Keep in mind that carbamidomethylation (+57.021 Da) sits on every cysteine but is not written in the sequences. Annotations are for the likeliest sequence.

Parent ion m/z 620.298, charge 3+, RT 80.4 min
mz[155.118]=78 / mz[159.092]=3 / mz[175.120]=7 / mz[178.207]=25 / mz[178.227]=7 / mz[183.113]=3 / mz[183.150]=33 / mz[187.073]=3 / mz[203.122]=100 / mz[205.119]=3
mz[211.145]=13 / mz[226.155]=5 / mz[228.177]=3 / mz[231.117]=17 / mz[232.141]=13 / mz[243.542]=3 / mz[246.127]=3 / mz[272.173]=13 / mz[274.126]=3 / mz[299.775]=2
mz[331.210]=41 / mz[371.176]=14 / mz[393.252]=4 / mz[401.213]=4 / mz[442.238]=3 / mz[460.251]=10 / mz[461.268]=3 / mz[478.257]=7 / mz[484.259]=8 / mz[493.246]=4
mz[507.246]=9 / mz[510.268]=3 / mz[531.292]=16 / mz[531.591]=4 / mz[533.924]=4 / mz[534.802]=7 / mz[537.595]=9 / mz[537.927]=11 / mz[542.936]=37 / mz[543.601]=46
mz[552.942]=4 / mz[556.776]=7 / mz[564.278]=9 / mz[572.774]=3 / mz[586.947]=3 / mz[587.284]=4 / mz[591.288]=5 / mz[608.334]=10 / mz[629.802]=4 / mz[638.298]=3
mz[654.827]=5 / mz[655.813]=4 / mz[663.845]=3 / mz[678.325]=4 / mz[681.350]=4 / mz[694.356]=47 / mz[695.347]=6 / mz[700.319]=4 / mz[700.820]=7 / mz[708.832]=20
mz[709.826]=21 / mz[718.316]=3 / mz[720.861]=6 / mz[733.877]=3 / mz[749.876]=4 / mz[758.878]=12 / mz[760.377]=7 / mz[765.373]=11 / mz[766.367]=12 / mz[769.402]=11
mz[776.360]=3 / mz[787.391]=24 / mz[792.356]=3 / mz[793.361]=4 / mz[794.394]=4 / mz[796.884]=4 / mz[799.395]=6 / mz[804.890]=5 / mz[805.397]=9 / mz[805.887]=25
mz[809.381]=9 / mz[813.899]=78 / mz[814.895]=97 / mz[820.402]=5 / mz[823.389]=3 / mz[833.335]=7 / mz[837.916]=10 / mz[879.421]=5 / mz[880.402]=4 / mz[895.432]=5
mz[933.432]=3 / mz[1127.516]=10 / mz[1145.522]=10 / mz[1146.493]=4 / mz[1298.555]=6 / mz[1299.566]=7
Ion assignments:
y1 +R 175.12
y2 +G 232.14
y3 +V 331.21
y4 +E 460.25
y5 +A 531.29
y6 +Y 694.36
y7 +D[Cation:Al] 833.34
y10 +PSK 1145.52
y11++ +L 629.80
y12++ +C 709.83
y13++ +I 766.37
y14++ +P 814.90
y14+++ 543.60
y15++ +M 880.40
b2 +VM 231.12
b12++ 700.32
y4-H2O 442.24
y10-H2O 1127.52
y12-H2O++ 700.82
y14-H2O++ 805.89
a2 203.12
int PIC 371.18
int PICL 484.26
Proposed sequence: VMPICLPSKDYAEVGR plus an aluminium ion in place of three protons (+23.958 Da), site not determined
Probability: 0.90
Next best: none found
Precursor neutral mass: 1857.872 Da

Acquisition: Sample source (organism): Macaca mulatta. The sample: material: depleted plasma; health: cortical injury of primary motor cortex; time: 14 days after injury (before second infusion). The protease here was trypsin. How were the spectra acquired? On Orbitrap Fusion Lumos, using HCD.